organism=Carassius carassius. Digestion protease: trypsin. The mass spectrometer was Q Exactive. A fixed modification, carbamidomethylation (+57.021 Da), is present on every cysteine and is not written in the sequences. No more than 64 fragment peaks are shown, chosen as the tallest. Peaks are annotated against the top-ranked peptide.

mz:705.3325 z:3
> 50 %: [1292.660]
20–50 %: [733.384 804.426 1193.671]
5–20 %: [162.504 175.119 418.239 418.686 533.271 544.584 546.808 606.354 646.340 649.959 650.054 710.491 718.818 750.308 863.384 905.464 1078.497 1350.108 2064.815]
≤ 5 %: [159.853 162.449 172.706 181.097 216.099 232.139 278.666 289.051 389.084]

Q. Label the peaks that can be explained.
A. 804.426 -> y8, 733.384 -> y7, 418.239 -> y4, 905.464 -> y9, 750.308 -> b7, 646.340 -> y6, 1078.497 -> b10, 863.384 -> b8, 533.271 -> y5, 175.119 -> y1, 232.139 -> y2

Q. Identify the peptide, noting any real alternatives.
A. KACSDSTLSQMTASLDSVGR - 0.99

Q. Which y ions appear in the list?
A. y1, y2, y4, y5, y6, y7, y8 and y9.

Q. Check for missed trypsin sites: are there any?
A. missed=1; after K1.

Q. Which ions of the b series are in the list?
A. b7, b8 and b10.